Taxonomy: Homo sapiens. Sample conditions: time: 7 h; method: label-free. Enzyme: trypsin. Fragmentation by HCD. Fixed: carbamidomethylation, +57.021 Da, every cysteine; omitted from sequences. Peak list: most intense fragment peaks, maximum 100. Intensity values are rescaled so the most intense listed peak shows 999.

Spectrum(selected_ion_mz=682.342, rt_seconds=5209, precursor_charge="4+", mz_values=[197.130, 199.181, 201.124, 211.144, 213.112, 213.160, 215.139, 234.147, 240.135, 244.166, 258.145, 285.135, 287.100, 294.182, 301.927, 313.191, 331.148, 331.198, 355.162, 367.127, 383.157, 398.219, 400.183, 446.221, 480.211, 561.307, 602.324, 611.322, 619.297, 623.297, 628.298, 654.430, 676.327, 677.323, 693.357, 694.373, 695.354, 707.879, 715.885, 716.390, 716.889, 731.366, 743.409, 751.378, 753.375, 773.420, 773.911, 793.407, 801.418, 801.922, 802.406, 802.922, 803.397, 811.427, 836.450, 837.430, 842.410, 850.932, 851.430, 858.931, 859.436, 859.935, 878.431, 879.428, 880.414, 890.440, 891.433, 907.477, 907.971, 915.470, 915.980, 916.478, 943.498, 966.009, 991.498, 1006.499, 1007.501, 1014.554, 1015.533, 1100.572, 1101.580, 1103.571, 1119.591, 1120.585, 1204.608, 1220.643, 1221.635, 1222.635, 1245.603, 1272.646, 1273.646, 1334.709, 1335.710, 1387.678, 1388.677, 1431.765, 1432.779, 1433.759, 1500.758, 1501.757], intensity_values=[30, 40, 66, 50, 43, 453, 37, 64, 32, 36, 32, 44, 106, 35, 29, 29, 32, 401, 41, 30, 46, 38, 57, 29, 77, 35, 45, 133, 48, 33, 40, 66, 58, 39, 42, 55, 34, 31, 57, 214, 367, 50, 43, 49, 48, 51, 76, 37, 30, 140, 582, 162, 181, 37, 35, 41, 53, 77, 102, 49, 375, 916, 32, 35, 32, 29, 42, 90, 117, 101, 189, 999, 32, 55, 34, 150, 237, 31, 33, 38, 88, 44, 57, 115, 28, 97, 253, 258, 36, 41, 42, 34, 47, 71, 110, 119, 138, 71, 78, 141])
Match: FHIHLYNQDSLIACVLPYHETR (highly likely, 90%)
Mods: only the fixed ones
Measured neutral mass: 2725.339 Da
Fragment ions:
915.470	y7
1014.554	y8 +V
1245.603	y10 +AC
623.297	y10++
837.430	y14++
731.366	y18+++
1221.635	y20++ +IH
285.135	b2 +FH
398.219	b3 +I
811.427	b6 +HLY
628.298	b10++
851.430	b21+++
793.407	b6-H2O
619.297	b10-H2O++
676.327	b11-NH3++